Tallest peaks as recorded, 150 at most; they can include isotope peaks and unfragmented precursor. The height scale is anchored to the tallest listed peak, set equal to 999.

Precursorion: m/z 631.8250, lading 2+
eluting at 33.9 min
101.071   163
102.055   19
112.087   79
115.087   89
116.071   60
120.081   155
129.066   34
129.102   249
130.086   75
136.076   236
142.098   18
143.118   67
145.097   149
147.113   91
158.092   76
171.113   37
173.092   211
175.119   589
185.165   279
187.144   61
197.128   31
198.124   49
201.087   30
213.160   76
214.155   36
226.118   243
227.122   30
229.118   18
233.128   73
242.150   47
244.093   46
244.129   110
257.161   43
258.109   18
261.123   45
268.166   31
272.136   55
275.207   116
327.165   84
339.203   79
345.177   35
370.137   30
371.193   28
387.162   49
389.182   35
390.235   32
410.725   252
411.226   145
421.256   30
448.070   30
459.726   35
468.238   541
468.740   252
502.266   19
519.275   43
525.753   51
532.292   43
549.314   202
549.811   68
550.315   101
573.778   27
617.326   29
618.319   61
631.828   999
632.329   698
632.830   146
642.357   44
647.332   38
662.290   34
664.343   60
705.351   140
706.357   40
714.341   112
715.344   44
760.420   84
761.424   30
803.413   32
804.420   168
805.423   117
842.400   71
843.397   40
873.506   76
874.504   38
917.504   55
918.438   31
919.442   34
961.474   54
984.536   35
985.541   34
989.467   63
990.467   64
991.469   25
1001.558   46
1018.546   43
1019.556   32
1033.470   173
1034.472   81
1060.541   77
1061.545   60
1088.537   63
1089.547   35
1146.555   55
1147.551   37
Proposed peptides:
- VLDDRDQFVR (90%)
PTMs: none; Theoretical neutral mass: 1261.6415 Da; Share of listed intensity explained: 62%; Protein match: ATP synthase subunit b' (atpF2, Q31RF4); Organism: Synechococcus elongatus; Observed mass: 1261.635 Da
Peaks accounted for: 101.071 immonium Q | 112.087 immonium R-NH3 | 120.081 immonium F | 158.092 y1-NH3 | 175.119 y1 | 185.165 a2 | 213.160 b2 | 229.118 internal LD | 244.093 internal DQ | 257.161 y2-NH3 | 272.136 internal DR | 387.162 internal DDR | 410.725 y6++ | 411.226 y6++ M+1 | 421.256 y3 | 459.726 y7-NH3++ | 468.238 y7++ | 468.740 y7++ M+1 | 525.753 y8++ | 532.292 y4-NH3 | 549.314 y4 | 550.315 y4 M+1 | 573.778 y9-NH3++ | 631.828 precursor++ | 632.329 precursor++ M+1 | 632.830 precursor++ M+2 | 664.343 y5 | 714.341 b6 | 715.344 b6 M+1 | 803.413 y6-NH3 | 842.400 b7 | 843.397 b7 M+1 | 918.438 y7-NH3 | 919.442 y7-NH3 M+1 | 961.474 a8 | 989.467 b8 | 990.467 b8 M+1 | 991.469 b8 M+2 | 1033.470 y8-NH3 | 1034.472 y8-NH3 M+1 | 1060.541 a9 | 1061.545 a9 M+1 | 1088.537 b9 | 1089.547 b9 M+1 | 1146.555 y9-NH3 | 1147.551 y9-NH3 M+1
Probably mixed in: YPQLLQEDKK/2 at m/z 631.34, with 147.113 y1 | 261.123 b2 | 275.207 y2 | 389.182 b3 | 390.235 y3 | 502.266 b4 | 519.275 y4 | 647.332 y5 | 760.420 y6 | 873.506 y7 | 1001.558 y8

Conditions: The material is from Synechococcus elongatus PCC 7942 = FACHB-805. Digestion was done with trypsin. Data were collected on Q Exactive.